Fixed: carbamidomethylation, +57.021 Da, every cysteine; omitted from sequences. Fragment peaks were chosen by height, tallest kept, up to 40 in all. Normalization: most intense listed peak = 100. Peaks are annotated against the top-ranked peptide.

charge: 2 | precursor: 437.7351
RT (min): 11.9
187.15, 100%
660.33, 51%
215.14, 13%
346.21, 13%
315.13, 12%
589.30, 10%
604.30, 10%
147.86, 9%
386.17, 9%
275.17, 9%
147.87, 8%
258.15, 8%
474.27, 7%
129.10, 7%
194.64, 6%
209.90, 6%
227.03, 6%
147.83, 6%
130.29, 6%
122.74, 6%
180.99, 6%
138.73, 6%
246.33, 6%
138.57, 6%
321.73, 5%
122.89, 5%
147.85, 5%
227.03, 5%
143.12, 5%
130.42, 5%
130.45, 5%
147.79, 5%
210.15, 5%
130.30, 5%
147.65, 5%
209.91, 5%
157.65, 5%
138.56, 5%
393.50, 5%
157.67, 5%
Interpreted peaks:
275.17: y2+ +QK
346.21: y3+ +A
474.27: y4+ +Q
589.30: y5+ +D
660.33: y6+ +A
215.14: b2+ +TL
129.10: y1-H2O+
258.15: y2-NH3+
187.15: a2+
315.13: internal ADQ
386.17: internal ADQA
Top candidate: TLADQAQK
ID confidence: 0.99
Close rivals: none
Monoisotopic mass: 873.4556 Da | Matched intensity: 59% | Backbone bonds with an ion: 5 of 7 | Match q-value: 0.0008 | Source protein: Putative hydroxylamine oxidoreductase hao (hao_2, A0A2C9CG41) | Position in protein: 403-410 | Taxon: Kuenenia stuttgartiensis | Specificity: one end was not made by the enzyme | Residues whose order the peaks leave open: T1-L2, Q7-K8

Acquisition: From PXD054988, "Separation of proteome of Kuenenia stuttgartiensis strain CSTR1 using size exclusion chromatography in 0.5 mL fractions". The sample analysed here came from Candidatus Kuenenia stuttgartensis. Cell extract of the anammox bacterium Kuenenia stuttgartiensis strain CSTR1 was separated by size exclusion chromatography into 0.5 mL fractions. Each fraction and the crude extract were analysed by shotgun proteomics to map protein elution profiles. Recorded for this sample: run type: fraction series; strain: CSTR1; material: cell extract; extract: size exclusion fraction F4 (0.5 mL); fraction: F4. Digest: trypsin. Instrument: Orbitrap Fusion; fragmentation: HCD.